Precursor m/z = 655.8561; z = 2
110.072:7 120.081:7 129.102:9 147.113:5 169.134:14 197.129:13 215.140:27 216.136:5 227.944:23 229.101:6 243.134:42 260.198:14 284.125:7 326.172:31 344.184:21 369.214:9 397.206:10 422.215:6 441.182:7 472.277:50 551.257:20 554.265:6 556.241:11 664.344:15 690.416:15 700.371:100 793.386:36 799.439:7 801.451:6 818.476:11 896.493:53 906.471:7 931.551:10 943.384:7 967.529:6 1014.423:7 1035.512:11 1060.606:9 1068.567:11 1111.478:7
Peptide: LQ[+0.9840]TAPVPMPDLK, 99%
Stretches of unproven order: L1-Q2, P7-M8, P9-D10
Fragment matches: {"y1 +K": 147.113, "y2 +L": 260.198, "y4 +PD": 472.277, "y6 +PM": 700.371, "y7 +V": 799.439, "y8 +P": 896.493, "y9 +A": 967.529, "b2 +LQ[+0.9840]": 243.134, "b3 +T": 344.184, "y1-H2O": 129.102, "b3-H2O": 326.172, "b4-H2O": 397.206, "a2": 215.140, "int(PV-CO)": 169.134, "int(PV)": 197.129, "int(PM)": 229.101, "int(TAPV)": 369.214, "int(PMPD)": 441.182, "int(PMPDL)": 554.265}

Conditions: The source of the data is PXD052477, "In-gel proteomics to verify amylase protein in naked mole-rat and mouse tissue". Species in the dataset: Mus musculus and Heterocephalus glaber. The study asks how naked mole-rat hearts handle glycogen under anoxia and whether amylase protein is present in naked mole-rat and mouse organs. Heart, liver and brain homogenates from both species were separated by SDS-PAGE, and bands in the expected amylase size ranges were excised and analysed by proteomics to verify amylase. Experimental condition: extract: in-gel tryptic digest. The digest was prepared with trypsin. MS instrument: Orbitrap Exploris 480 | fragmentation: HCD.